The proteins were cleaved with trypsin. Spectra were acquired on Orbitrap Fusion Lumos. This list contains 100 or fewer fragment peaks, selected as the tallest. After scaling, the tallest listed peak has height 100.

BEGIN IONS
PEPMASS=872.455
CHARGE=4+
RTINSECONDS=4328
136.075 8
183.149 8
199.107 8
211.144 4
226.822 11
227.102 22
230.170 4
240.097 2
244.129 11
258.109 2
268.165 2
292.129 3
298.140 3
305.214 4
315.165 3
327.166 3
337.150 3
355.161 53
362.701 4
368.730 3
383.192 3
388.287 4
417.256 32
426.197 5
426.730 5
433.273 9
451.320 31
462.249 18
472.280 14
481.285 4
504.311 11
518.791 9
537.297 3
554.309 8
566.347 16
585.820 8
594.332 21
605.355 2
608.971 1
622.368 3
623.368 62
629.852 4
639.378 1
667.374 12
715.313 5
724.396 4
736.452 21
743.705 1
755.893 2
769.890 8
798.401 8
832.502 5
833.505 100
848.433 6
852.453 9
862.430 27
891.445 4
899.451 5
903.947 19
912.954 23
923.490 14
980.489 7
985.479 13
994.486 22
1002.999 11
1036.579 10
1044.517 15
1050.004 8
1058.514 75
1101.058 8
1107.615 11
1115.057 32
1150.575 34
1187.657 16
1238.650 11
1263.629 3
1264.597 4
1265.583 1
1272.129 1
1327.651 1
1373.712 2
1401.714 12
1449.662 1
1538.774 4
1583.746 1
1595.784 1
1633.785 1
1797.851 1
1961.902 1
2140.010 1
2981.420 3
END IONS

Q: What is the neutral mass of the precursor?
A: 3485.791 Da, the result of (m/z minus 1.00728) times 4.

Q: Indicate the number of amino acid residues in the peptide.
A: It contains 26 residues.

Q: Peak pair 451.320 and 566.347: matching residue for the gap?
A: The match is aspartate (D): gap 115.027, residue mass 115.027.

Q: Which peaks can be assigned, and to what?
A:
ion	m/z
imm(Y)	136.075
int(PL-CO)	183.149
int(PE-CO)	199.107
int(PL)	211.144
int(PE)	227.102
int(EQ-H2O)	240.097
int(EQ)	258.109
int(PLG)	268.165
int(YQ)	292.129
int(APE)	298.140
whole tag	305.214
int(PEQ-H2O)	337.150
int(PEQ)	355.161
y4++	368.730
int(PLGD)	383.192
y5++	417.256
int(APEQ)	426.197
b1	433.273
y1	451.320
y6-H2O++	472.280
y6++	481.285
b2	504.311
y7-NH3++	537.297
y2	566.347
y8-NH3++	585.820
y8++	594.332
y3-H2O	605.355
y3	623.368
y9++	629.852
a3	639.378
b3	667.374
b4	724.396
y4	736.452
b11++	769.890
b12++	798.401
y5	833.505
b5	852.453
b13++	862.430
b14-H2O++	903.947
b14++	912.954
b6	923.490
b15-H2O++	985.479
b15++	994.486
b7	1036.579
b16-NH3++	1050.004
b16++	1058.514
b8	1107.615
b17++	1115.057
b18++	1150.575
y8	1187.657
b9	1238.650
b20++	1263.629
b21++	1327.651
a10	1373.712
b10	1401.714
b11	1538.774
b12	1595.784

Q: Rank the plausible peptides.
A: [TMTpro]-QAYGQALAMYHGQTYQIAPEQPLGDK[TMTpro] - near certain

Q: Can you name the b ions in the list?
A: b1, b2, b3, b4, b5, b6, b7, b8, b9, b10, b11, b12, b13, b14, b15, b16, b17, b18, b20 and b21.